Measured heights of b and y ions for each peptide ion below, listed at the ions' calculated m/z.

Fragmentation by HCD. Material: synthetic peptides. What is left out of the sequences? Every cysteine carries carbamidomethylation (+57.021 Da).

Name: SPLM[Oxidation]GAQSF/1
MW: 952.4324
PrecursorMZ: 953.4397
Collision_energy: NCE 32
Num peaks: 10
166.086 11 y1
185.092 23 b2
298.176 76 b3
445.212 100 b4
502.233 35 b5
573.270 78 b6
656.271 22 y6
701.329 39 b7
788.361 16 b8
866.408 15 y8

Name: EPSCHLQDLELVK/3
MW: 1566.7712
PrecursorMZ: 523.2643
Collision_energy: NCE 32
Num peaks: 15
147.113 50 y1
246.181 35 y2
359.265 31 y3
488.308 36 y4
540.743 4 b9 2+
547.814 60 y9 2+
601.392 32 y5
627.829 39 y10 2+
671.345 100 y11 2+
716.419 65 y6
719.872 4 y12 2+
844.477 30 y7
957.562 31 y8
1080.478 2 b9
1094.620 10 y9

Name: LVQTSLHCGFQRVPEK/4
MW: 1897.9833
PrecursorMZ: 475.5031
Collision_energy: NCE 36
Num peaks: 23
147.113 65 y1
213.160 46 b2
276.155 15 y2
341.218 4 b3
373.208 86 y3
419.877 18 y10 3+
457.571 5 y11 3+
472.277 13 y4
480.767 6 y8 2+
486.582 5 y12 3+
520.265 6 y13 3+
560.782 45 y9 2+
628.378 12 y5
629.311 100 y10 2+
636.314 6 b11 2+
685.854 17 y11 2+
729.370 51 y12 2+
756.436 27 y6
779.893 48 y13 2+
903.505 17 y7
960.526 84 y8
1120.557 73 y9
1257.616 12 y10